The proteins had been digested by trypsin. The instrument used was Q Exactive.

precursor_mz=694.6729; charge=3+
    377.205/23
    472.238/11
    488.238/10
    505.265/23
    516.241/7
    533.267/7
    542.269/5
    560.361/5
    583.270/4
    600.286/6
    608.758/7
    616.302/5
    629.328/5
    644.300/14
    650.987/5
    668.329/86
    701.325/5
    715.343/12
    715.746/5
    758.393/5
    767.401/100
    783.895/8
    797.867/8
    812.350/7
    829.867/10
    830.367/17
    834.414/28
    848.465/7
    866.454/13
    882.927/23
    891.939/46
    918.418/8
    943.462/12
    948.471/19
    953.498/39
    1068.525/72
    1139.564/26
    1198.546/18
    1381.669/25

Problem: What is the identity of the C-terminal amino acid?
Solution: K (lysine).

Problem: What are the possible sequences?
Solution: DAIDTK[Carbamidomethyl]NQADSVVYQTEK, highly likely, 90%

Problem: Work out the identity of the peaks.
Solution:
377.205 y3+
505.265 y4+
668.329 y5+
767.401 y6+
953.498 y8+
1068.525 y9+
1139.564 y10+
1381.669 y12+
783.895 y13++
834.414 y14++
891.939 y15++
948.471 y16++
943.462 b8+
488.238 y4-NH3+
848.465 y7-H2O+
882.927 y15-H2O++
1198.546 b11-H2O+
516.241 int DTK[Carbamidomethyl]N

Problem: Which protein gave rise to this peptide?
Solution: Heat shock 70 kDa protein 7, chloroplastic (HSP70-7, Q9LTX9), residues 602 to 619 (other genes whose proteins hold it: 4).

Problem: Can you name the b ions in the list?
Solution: b8.